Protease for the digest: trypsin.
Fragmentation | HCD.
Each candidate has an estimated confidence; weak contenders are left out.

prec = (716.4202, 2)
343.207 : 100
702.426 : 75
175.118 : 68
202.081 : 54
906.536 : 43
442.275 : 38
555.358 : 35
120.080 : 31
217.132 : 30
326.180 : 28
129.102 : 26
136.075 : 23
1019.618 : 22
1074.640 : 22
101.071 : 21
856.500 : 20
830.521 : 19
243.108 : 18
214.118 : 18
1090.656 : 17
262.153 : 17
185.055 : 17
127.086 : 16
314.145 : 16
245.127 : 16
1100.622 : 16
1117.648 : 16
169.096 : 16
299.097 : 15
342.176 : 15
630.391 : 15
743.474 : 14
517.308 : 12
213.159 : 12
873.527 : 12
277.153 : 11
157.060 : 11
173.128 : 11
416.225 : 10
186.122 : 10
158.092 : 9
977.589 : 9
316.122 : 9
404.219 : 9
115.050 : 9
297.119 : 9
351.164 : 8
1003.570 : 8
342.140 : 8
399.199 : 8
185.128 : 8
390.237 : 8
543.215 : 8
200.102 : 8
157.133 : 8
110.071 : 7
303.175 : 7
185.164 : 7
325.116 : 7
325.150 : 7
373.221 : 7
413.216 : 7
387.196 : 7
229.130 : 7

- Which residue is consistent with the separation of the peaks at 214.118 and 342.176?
  Observed difference: 128.058. Matching residue: glutamine (Q). Residue mass: 128.059.

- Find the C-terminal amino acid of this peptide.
  It is arginine (R).

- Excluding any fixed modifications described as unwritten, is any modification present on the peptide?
  No.

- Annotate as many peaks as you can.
  101.071 → Q immonium
136.075 → Y immonium
158.092 → y1-NH3
175.118 → y1
186.122 → a2
214.118 → b2
229.130 → y2-NH3
303.175 → y3
314.145 → internal-NQA
325.150 → b3-NH3
342.176 → b3
387.196 → y4-NH3
390.237 → internal-IYL
404.219 → y4
413.216 → b4
517.308 → y5
630.391 → y6
743.474 → y7
906.536 → y8
1019.618 → y9
1090.656 → y10

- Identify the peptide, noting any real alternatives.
  VNQAIYLLITGAR 99%

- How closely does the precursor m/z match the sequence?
  Theoretical m/z = 716.4196, thus error = +0.9 ppm.